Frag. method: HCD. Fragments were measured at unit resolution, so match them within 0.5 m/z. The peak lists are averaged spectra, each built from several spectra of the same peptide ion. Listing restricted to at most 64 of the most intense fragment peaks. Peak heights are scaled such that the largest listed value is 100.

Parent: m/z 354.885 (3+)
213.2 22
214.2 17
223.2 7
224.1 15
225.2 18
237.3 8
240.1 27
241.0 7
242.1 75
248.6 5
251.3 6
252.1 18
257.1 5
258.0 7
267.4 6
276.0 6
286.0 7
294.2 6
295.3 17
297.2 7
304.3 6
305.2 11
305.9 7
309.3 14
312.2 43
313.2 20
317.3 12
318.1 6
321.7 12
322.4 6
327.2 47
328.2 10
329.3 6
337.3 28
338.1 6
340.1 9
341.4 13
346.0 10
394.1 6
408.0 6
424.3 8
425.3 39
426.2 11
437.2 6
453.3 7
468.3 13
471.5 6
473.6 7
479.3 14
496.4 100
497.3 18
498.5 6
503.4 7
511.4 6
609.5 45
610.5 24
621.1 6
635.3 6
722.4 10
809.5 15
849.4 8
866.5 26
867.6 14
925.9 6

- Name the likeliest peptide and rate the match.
  VPGSLIALHR
Est. probability: 0.99

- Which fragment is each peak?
  213.2 → y3 2+
294.2 → y2-H2O
305.2 → y5 2+
312.2 → y2
425.3 → y3
426.2 → y3 isotope
479.3 → y4-NH3
496.4 → y4
497.3 → y4 isotope
609.5 → y5
722.4 → y6
809.5 → y7
866.5 → y8
867.6 → y8 isotope

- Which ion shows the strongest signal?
  It is y4 at m/z 496.4: the last 4 residues (ALHR), charge 1+.

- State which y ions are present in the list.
  y2, y3, y4, y5, y6, y7 and y8.

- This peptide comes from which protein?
  3-demethoxyubiquinol 3-hydroxylase (ubiF, P75728), residues 132 to 141.